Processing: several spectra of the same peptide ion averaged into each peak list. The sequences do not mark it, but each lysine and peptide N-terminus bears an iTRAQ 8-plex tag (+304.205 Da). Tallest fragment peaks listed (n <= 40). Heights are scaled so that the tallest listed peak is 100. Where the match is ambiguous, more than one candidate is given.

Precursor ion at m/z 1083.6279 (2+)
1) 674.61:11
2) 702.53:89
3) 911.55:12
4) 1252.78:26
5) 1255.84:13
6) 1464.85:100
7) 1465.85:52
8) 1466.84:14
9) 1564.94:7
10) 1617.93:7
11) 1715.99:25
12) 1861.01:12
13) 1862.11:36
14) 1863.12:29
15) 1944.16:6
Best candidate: GQLVPDEIVVMMVK
Chance of being right: 90%
Other candidates: none close
Molecular formula: C83[13C]14H168N22[15N]2O26S2; Intensity explained: 75%; Bonds covered: 4 of 13; Order taken from the database: G1-V4, P5-D6, E7-V9, V10-V13
Ions assigned: 911.55 y5 | 1252.78 y8 | 1464.85 y10 | 702.53 b4 | 1255.84 b9 | 1715.99 b13 | 674.61 a4 | 1465.85 y10 isotope

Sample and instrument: Species sampled: Arabidopsis thaliana. How were the ions fragmented? By CID. The fragment scans are low resolution (about ±0.5 m/z).